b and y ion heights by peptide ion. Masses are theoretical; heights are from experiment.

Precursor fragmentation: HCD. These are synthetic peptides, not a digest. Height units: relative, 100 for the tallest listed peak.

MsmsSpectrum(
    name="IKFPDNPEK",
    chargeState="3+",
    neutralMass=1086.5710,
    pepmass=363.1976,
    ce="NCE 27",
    peaks={147.113: (24.0, "y1"), 187.108: (43.0, "y3 2+"), 242.186: (19.0, "b2"), 244.129: (2.0, "y4 2+"), 276.155: (14.0, "y2"), 301.171: (6.0, "b5 2+"), 350.169: (22.0, "y6 2+"), 358.192: (1.0, "b6 2+"), 373.208: (100.0, "y3"), 389.255: (28.0, "b3"), 423.703: (7.0, "y7 2+"), 487.251: (24.0, "y4"), 487.751: (27.0, "y8 2+"), 601.334: (17.0, "b5"), 602.278: (17.0, "y5"), 699.331: (82.0, "y6"), 715.377: (3.0, "b6"), 846.399: (17.0, "y7")}
)

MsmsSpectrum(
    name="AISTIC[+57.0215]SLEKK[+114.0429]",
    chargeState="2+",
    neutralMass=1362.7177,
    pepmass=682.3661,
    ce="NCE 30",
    peaks={185.128: (42.0, "b2"), 261.156: (17.0, "y1"), 272.160: (10.0, "b3"), 373.208: (13.0, "b4"), 389.251: (33.0, "y2"), 439.724: (8.0, "y6 2+"), 486.292: (4.0, "b5"), 496.266: (8.0, "y7 2+"), 518.293: (21.0, "y3"), 546.790: (3.0, "y8 2+"), 590.306: (17.0, "y9 2+"), 631.377: (14.0, "y4"), 646.323: (1.0, "b6"), 646.848: (3.0, "y10 2+"), 718.409: (41.0, "y5"), 878.440: (100.0, "y6"), 991.524: (29.0, "y7"), 1092.572: (17.0, "y8"), 1179.604: (44.0, "y9")}
)

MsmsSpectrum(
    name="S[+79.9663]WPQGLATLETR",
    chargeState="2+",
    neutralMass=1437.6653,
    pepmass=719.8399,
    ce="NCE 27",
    peaks={175.119: (1.0, "y1"), 276.167: (4.0, "y2"), 354.085: (2.0, "b2"), 405.209: (3.0, "y3"), 518.293: (2.0, "y4"), 543.301: (100.0, "y10 2+"), 619.341: (6.0, "y5"), 636.341: (3.0, "y11 2+"), 690.378: (14.0, "y6"), 803.462: (4.0, "y7"), 860.484: (16.0, "y8"), 988.542: (12.0, "y9"), 1085.595: (16.0, "y10")}
)

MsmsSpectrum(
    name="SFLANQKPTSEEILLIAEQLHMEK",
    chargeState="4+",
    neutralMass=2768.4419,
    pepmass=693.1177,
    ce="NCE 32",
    peaks={147.113: (6.0, "y1"), 235.108: (87.0, "b2"), 276.155: (7.0, "y2"), 348.192: (27.0, "b3"), 407.196: (13.0, "y3"), 419.229: (6.0, "b4"), 457.724: (7.0, "y7 2+"), 493.242: (21.0, "y8 2+"), 544.255: (30.0, "y4"), 549.784: (52.0, "y9 2+"), 606.326: (36.0, "y10 2+"), 661.015: (3.0, "y17 3+"), 662.868: (25.0, "y11 2+"), 666.825: (7.0, "b12 2+"), 719.410: (9.0, "y12 2+"), 785.397: (20.0, "y6"), 808.093: (14.0, "y21 3+"), 845.788: (14.0, "y22 3+"), 891.969: (5.0, "y15 2+"), 914.440: (40.0, "y7"), 985.477: (100.0, "y8"), 991.019: (24.0, "y17 2+"), 1055.067: (5.0, "y18 2+"), 1098.561: (88.0, "y9"), 1211.645: (52.0, "y10"), 1324.729: (26.0, "y11"), 1437.813: (6.0, "y12")}
)

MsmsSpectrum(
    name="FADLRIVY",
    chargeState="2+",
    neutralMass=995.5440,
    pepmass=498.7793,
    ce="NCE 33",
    peaks={182.081: (35.0, "y1"), 219.113: (21.0, "b2"), 302.166: (7.0, "b5 2+"), 334.140: (6.0, "b3"), 358.708: (6.0, "b6 2+"), 550.335: (7.0, "y4"), 603.325: (26.0, "b5"), 663.419: (62.0, "y5"), 716.409: (16.0, "b6"), 778.446: (100.0, "y6"), 815.477: (17.0, "b7"), 849.483: (57.0, "y7")}
)

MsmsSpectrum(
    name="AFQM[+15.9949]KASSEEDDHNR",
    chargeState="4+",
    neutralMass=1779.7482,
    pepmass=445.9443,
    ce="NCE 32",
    peaks={175.119: (20.0, "y1"), 213.614: (55.6, "y3 2+"), 219.113: (31.1, "b2"), 271.128: (53.3, "y4 2+"), 289.162: (62.2, "y2"), 328.641: (42.2, "y5 2+"), 347.171: (13.3, "b3"), 387.159: (8.9, "y10 3+"), 393.162: (33.3, "y6 2+"), 426.221: (100.0, "y3"), 429.857: (15.6, "y11 3+"), 457.684: (17.8, "y7 2+"), 478.869: (35.5, "y12 3+"), 501.200: (60.0, "y8 2+"), 521.555: (4.4, "y13 3+"), 536.219: (11.1, "b14 3+"), 541.248: (68.9, "y4"), 544.716: (86.7, "y9 2+"), 570.578: (33.3, "y14 3+"), 580.234: (62.2, "y10 2+"), 644.282: (53.3, "y11 2+"), 656.275: (100.0, "y5"), 717.799: (20.0, "y12 2+"), 785.317: (84.4, "y6"), 914.360: (24.4, "y7"), 1001.392: (13.3, "y8"), 1088.424: (13.3, "y9"), 1159.461: (15.6, "y10")}
)

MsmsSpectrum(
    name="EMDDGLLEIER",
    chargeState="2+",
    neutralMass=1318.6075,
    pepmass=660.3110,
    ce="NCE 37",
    peaks={175.119: (50.0, "y1"), 261.090: (4.0, "b2"), 304.162: (20.0, "y2"), 417.246: (44.0, "y3"), 546.288: (58.0, "y4"), 659.372: (100.0, "y5"), 772.456: (19.0, "y6"), 829.478: (66.0, "y7"), 944.505: (32.0, "y8"), 1059.532: (49.0, "y9"), 1190.572: (2.0, "y10")}
)

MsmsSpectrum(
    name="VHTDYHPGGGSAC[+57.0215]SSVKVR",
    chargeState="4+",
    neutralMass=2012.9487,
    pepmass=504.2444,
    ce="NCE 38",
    peaks={175.119: (52.0, "y1"), 201.645: (4.0, "y3 2+"), 237.135: (89.0, "b2"), 251.179: (4.0, "y4 2+"), 274.187: (29.0, "y2"), 294.695: (13.0, "y5 2+"), 338.182: (5.0, "b3"), 402.282: (77.0, "y3"), 418.226: (14.0, "y7 2+"), 421.215: (32.0, "y13 3+"), 453.209: (15.0, "b4"), 453.745: (10.0, "y8 2+"), 497.261: (7.0, "y9 2+"), 501.351: (41.0, "y4"), 505.209: (19.0, "b15 3+"), 525.772: (7.0, "y10 2+"), 554.282: (19.0, "y11 2+"), 554.744: (11.0, "b11 2+"), 582.793: (54.0, "y12 2+"), 588.383: (71.0, "y5"), 590.263: (7.0, "b12 2+"), 616.273: (16.0, "b5"), 631.320: (65.0, "y13 2+"), 675.415: (100.0, "y6"), 753.331: (10.0, "b6"), 835.445: (57.0, "y7"), 906.483: (22.0, "y8"), 993.515: (5.0, "y9"), 1050.536: (7.0, "y10"), 1107.557: (11.0, "y11"), 1164.579: (26.0, "y12"), 1261.632: (7.0, "y13")}
)

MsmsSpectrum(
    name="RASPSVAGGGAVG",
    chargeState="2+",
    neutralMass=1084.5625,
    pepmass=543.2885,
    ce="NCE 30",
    peaks={175.108: (24.0, "y2"), 315.178: (4.0, "b3"), 335.188: (4.0, "b7 2+"), 363.698: (7.0, "b8 2+"), 392.209: (27.0, "b9 2+"), 420.720: (60.0, "b10 2+"), 456.238: (16.0, "b11 2+"), 488.246: (2.0, "y7"), 499.262: (2.0, "b5"), 505.773: (2.0, "b12 2+"), 598.331: (11.0, "b6"), 669.368: (12.0, "b7"), 726.389: (5.0, "b8"), 783.411: (4.0, "b9"), 840.432: (35.0, "b10"), 858.432: (2.0, "y11"), 911.469: (100.0, "b11")}
)

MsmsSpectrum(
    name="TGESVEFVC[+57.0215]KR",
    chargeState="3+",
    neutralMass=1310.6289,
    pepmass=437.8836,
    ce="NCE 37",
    peaks={159.076: (49.0, "b2"), 175.119: (38.0, "y1"), 232.126: (2.0, "y3 2+"), 281.660: (4.0, "y4 2+"), 288.119: (4.0, "b3"), 303.214: (14.0, "y2"), 355.194: (11.0, "y5 2+"), 375.151: (2.0, "b4"), 419.716: (8.0, "y6 2+"), 463.245: (61.0, "y3"), 469.250: (5.0, "y7 2+"), 512.766: (6.0, "y8 2+"), 562.313: (57.0, "y4"), 605.798: (2.0, "y10 2+"), 709.381: (88.0, "y5"), 838.424: (100.0, "y6"), 937.492: (15.0, "y7"), 1024.524: (15.0, "y8")}
)

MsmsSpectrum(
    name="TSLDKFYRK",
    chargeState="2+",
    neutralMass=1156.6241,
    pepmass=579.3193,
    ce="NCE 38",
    peaks={147.113: (5.0, "y1"), 189.087: (37.0, "b2"), 303.214: (9.0, "y2"), 307.176: (3.0, "y4 2+"), 371.224: (12.0, "y5 2+"), 417.198: (5.0, "b4"), 428.737: (11.0, "y6 2+"), 466.277: (22.0, "y3"), 506.267: (5.0, "b8 2+"), 528.795: (12.0, "y8 2+"), 613.346: (100.0, "y4"), 692.361: (3.0, "b6"), 741.441: (68.0, "y5"), 856.468: (73.0, "y6"), 969.552: (29.0, "y7"), 1056.584: (7.0, "y8")}
)

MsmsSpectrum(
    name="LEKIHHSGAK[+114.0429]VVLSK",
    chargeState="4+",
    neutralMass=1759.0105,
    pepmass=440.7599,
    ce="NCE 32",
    peaks={147.113: (35.0, "y1"), 223.652: (4.0, "y4 2+"), 234.145: (100.0, "y2"), 243.134: (21.0, "b2"), 273.186: (1.0, "y5 2+"), 325.179: (1.0, "b9 3+"), 347.229: (82.0, "y3"), 371.229: (5.0, "b3"), 379.719: (6.0, "b6 2+"), 394.255: (2.0, "y6 2+"), 423.235: (8.0, "b7 2+"), 446.297: (71.0, "y4"), 451.746: (4.0, "b8 2+"), 484.313: (8.0, "b4"), 487.264: (20.0, "b9 2+"), 506.635: (2.0, "y13 3+"), 545.366: (30.0, "y5"), 570.330: (4.0, "y10 2+"), 608.333: (12.0, "b10 2+"), 621.372: (19.0, "b5"), 638.860: (6.0, "y11 2+"), 657.867: (5.0, "b11 2+"), 707.402: (2.0, "b12 2+"), 758.431: (7.0, "b6"), 845.463: (3.0, "b7"), 858.541: (2.0, "y7"), 902.484: (2.0, "b8"), 973.521: (9.0, "b9"), 1002.594: (2.0, "y9")}
)

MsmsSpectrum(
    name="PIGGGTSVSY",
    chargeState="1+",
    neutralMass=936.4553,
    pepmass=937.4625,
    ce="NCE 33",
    peaks={182.081: (5.0, "y1"), 211.144: (51.7, "b2"), 268.166: (46.7, "b3"), 269.113: (45.0, "y2"), 325.187: (41.7, "b4"), 368.182: (21.7, "y3"), 382.208: (41.7, "b5"), 483.256: (61.7, "b6"), 556.261: (23.3, "y5"), 570.288: (100.0, "b7"), 669.357: (48.3, "b8"), 670.304: (5.0, "y7"), 727.326: (21.7, "y8"), 756.389: (30.0, "b9"), 840.410: (5.0, "y9")}
)

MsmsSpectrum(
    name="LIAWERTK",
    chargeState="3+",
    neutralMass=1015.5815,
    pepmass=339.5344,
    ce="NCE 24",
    peaks={147.113: (4.0, "y1"), 227.175: (6.0, "b2"), 360.195: (23.0, "y5 2+"), 395.714: (100.0, "y6 2+"), 404.262: (5.0, "y3"), 452.256: (34.0, "y7 2+"), 533.304: (37.0, "y4"), 719.383: (23.0, "y5"), 790.421: (10.0, "y6")}
)